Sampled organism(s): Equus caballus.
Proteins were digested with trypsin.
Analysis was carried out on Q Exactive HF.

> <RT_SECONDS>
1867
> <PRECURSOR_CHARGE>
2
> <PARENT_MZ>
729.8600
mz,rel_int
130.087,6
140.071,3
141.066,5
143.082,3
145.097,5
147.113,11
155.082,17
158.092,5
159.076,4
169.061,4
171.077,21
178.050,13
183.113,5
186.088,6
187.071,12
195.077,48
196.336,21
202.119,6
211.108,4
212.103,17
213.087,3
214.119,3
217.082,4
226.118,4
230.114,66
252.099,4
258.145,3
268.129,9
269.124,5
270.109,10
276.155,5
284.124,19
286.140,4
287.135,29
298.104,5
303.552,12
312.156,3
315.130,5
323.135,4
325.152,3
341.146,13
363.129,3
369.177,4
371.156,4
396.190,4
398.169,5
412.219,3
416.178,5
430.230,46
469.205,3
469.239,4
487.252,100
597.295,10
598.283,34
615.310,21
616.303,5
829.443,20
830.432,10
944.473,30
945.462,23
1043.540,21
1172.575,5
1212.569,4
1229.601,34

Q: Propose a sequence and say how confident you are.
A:
#1 TQGEVDTIQGPGEK (prob. 99%)

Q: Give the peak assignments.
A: 147.113: y1, 276.155: y2, 430.230: y4, 487.252: y5, 615.310: y6, 829.443: y8, 944.473: y9, 1043.540: y10, 1172.575: y11, 1229.601: y12, 230.114: b2, 287.135: b3, 416.178: b4, 130.087: y1-NH3, 258.145: y2-H2O, 412.219: y4-H2O, 469.239: y5-H2O, 597.295: y6-H2O, 598.283: y6-NH3, 1212.569: y12-NH3, 212.103: b2-H2O, 213.087: b2-NH3, 269.124: b3-H2O, 270.109: b3-NH3, 398.169: b4-H2O, 202.119: a2, 155.082: internal GP, 158.092: internal QG-CO, 159.076: internal GE-CO, 169.061: internal GE-H2O, 186.088: internal QG, 187.071: internal GE, 217.082: internal DT, 268.129: internal GEV-H2O, 284.124: internal PGE, 286.140: internal GEV, 315.130: internal QGE, 341.146: internal GPGE

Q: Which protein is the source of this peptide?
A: Dentin sialophosphoprotein (DSPP, F7BYK3), residues 389 to 402.

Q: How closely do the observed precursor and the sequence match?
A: The m/z should be 729.8572 in theory, so the error is +3.9 ppm.

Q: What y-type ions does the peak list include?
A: y1, y2, y4, y5, y6, y8, y9, y10, y11 and y12.